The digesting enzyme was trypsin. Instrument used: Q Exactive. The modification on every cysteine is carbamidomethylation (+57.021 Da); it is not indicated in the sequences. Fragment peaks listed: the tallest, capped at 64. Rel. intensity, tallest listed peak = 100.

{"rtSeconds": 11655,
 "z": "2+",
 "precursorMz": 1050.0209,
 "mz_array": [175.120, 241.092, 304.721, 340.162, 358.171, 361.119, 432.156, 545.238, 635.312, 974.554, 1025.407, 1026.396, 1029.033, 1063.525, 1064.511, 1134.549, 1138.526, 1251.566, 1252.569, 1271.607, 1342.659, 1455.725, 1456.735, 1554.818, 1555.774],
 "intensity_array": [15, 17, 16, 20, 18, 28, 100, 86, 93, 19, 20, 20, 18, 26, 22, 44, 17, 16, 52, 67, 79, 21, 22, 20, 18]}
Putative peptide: (carb)-MADALVIAHAGGSALWESTR
Probability correct: 35%
Marked peaks: y1+ (175.120); b3+ (361.119); b4+ (432.156); b5+ (545.238); y10+ (1063.525); y11+ (1134.549); y12+ (1271.607); y13+ (1342.659); y14+ (1455.725); y14+ isotope (1456.735); y15+ (1554.818)